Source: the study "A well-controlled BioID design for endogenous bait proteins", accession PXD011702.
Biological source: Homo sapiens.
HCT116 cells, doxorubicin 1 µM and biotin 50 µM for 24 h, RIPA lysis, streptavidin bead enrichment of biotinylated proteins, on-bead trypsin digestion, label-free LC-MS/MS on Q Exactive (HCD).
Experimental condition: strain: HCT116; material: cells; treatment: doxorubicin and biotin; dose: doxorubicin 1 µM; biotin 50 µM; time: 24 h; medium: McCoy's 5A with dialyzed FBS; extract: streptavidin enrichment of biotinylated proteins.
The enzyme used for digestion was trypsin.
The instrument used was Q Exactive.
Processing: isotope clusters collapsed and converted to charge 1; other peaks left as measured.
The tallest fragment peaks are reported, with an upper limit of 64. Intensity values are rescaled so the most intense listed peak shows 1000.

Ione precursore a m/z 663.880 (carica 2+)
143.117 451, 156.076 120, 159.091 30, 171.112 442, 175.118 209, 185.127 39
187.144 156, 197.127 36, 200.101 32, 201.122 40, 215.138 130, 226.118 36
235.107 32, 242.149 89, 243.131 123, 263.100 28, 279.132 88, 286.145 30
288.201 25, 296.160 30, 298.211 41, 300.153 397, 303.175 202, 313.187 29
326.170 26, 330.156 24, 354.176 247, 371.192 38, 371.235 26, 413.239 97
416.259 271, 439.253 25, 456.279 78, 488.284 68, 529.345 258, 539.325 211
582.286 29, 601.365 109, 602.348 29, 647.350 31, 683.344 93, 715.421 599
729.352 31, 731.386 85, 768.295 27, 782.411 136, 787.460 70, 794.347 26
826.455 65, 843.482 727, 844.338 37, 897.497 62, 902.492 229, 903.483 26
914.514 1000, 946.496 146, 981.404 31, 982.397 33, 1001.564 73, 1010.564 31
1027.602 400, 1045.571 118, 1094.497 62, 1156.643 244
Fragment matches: 175.118: y1, 303.175: y2, 416.259: y3, 529.345: y4, 715.421: y5, 843.482: y6, 914.514: y7, 1027.602: y8, 1156.643: y9, 171.112: b2, 300.153: b3, 413.239: b4, 286.145: y2-NH3, 826.455: y6-NH3, 897.497: y7-NH3, 1010.564: y8-NH3, 143.117: a2, 185.127: int(LA), 200.101: int(AQ), 215.138: int(LE-CO), 242.149: int(IQ), 243.131: int(LE), 313.187: int(LAQ), 159.091: Imm-W
Interpretation: GLELAQWLIQR [almost certain, 99%]
Modified residues: none
Elemental formula: C61H99N17O16
Cleavages seen: 9 of 10
Protein's organism: Homo sapiens
Observed mass: 1325.745 Da
Residues whose order the peaks leave open: G1-L2